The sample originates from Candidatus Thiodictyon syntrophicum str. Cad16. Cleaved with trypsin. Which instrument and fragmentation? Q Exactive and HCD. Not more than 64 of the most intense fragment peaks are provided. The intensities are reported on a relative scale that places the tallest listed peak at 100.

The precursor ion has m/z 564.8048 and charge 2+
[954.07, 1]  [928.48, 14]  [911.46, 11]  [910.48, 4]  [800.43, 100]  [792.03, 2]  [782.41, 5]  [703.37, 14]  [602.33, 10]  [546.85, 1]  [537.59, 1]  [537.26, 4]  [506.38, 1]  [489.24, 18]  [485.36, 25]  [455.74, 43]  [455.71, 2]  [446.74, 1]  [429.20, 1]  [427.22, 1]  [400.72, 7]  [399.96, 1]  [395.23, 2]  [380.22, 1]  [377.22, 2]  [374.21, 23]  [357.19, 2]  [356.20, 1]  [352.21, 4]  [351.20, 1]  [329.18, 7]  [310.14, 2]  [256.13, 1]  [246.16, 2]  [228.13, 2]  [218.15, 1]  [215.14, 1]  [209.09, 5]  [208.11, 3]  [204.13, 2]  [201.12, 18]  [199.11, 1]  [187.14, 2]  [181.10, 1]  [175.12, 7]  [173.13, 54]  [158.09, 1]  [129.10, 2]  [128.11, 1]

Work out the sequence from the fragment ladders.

Since the precursor at m/z 564.8048 has charge 2+, its neutral mass is 1127.595 Da.

y ions, from the C-terminus, starting at water plus a proton (19.018):
y1 175.12: +156.10 = R
y2 246.16: +71.04 = A
y3 374.21: +128.05 = Q
y4 489.24: +115.03 = D
y5 602.33: +113.09 = L/I
y6 703.37: +101.04 = T
y7 800.43: +97.06 = P
y8 928.48: +128.05 = Q
Last y ion to MH+: 200.12 = maybe L/I + S, or T + V; order not shown

From the N-terminus, the b series, with one proton (1.007) as its origin:
b2 201.12: +200.11 = maybe L/I + S, or T + V; order not shown
b3 329.18: +128.06 = Q

Result: [200.11 Da]QPTLDQAR, incomplete where a mass is shown. L = Leu or Ile.

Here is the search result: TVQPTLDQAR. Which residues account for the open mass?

The gap of 200.11 is TV, calculated 200.116.
The whole peptide comes to 1127.593 Da, against 1127.595 measured.

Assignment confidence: confident
Peaks accounted for: 175.12 (y1 +R), 246.16 (y2 +A), 374.21 (y3 +Q), 489.24 (y4 +D), 602.33 (y5 +L), 703.37 (y6 +T), 800.43 (y7 +P), 400.72 (y7^2), 928.48 (y8 +Q), 201.12 (b2 +TV), 329.18 (b3 +Q), 158.09 (y1-17), 356.20 (y3-18), 357.19 (y3-17), 782.41 (y7-18), 910.48 (y8-18), 911.46 (y8-17), 455.74 (y8-18^2), 173.13 (a2), 181.10 (internal-PT-18), 187.14 (internal-TL-28), 199.11 (internal-PT), 215.14 (internal-TL), 228.13 (internal-VQ), 427.22 (internal-PTLD)